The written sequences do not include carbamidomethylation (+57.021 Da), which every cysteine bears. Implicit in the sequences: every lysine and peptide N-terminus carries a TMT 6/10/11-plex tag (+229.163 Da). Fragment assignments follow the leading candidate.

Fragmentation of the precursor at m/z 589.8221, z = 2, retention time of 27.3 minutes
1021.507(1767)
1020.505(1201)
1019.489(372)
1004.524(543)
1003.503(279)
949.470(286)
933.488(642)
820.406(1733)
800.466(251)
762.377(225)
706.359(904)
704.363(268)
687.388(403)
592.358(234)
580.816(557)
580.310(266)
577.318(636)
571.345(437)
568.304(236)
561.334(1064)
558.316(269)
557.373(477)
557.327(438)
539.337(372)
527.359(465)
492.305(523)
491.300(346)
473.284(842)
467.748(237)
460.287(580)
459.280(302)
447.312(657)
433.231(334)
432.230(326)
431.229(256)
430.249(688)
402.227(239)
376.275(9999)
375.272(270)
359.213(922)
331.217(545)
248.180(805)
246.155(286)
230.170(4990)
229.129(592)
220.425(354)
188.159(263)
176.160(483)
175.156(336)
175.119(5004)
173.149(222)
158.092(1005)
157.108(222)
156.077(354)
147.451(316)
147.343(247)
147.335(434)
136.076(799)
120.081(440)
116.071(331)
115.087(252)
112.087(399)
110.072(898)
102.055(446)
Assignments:
* 102.055 = immonium E
* 112.087 = immonium R-NH3
* 120.081 = immonium F
* 157.108 = y1-H2O
* 158.092 = y1-NH3
* 175.119 = y1
* 229.129 = y2-NH3
* 230.170 = intact tag
* 246.155 = y2
* 331.217 = a1
* 359.213 = b1
* 430.249 = b2
* 473.284 = y4
* 577.318 = b3
* 580.816 = precursor-H2O(2+)
* 706.359 = b4
* 820.406 = b5
* 933.488 = b6
* 1004.524 = b7
Candidates:
#1 EAFENLAR (99%)
Mods: only the fixed ones
Chemical formula: C49[13C]4H84N13[15N]O16
Monoisotopic mass: 1177.6294 Da
Order taken from the database: none

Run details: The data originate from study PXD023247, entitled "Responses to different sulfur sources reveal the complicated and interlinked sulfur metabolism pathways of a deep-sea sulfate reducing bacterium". The biological material was derived from Oceanidesulfovibrio marinus. Conditions of this sample: run type: fraction series; strain: CS1; material: cells. Proteolysis was carried out with trypsin. Tandem mass spectra were obtained on Q Exactive Plus by means of HCD fragmentation.